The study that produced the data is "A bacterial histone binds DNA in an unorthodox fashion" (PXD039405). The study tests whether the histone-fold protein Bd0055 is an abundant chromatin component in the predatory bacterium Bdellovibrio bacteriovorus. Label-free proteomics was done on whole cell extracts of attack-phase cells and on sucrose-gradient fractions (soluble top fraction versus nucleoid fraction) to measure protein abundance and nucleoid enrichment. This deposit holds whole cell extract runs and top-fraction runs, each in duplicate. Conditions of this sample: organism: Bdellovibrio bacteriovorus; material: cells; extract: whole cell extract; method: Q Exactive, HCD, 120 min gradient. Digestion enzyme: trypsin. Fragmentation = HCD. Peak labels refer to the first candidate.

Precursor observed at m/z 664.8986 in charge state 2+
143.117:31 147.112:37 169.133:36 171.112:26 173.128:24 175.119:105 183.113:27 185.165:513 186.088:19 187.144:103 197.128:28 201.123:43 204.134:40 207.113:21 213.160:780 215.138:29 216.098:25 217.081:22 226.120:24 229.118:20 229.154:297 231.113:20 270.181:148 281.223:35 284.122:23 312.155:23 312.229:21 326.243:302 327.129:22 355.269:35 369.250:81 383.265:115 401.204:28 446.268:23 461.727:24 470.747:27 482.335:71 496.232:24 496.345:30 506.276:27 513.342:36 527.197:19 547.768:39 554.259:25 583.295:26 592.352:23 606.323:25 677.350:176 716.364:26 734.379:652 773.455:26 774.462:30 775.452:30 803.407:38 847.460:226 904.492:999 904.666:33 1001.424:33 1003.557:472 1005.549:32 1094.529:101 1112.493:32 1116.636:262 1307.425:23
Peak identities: 175.119 = y1 +R, 446.268 = y4 +LGT, 677.350 = y7 +GSS, 734.379 = y8 +G, 847.460 = y9 +L, 904.492 = y10 +G, 1003.557 = y11 +V, 1116.636 = y12 +I, 213.160 = b2 +IV, 326.243 = b3 +I, 482.335 = b5 +VG, 716.364 = y8-H2O, 185.165 = a2, 143.117 = internal GL-CO, 171.112 = internal GL, 173.128 = internal SL-CO, 183.113 = internal SL-H2O, 201.123 = internal SL, 270.181 = internal IVG, 312.229 = internal VIV, 369.250 = internal VIVG, 383.265 = internal IVGL
Sequence: IVIVGLGGSSLGTR - 99%
Formula: C58H105N17O18 | Monoisotopic mass: 1327.7823 Da | Mass error: +0.2 ppm | Intensity explained: 76% | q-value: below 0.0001 | Organism: Bdellovibrio bacteriovorus | Precursor neutral mass: 1327.783 Da | Order taken from the database: I1-V2, G8-S10, L11-T13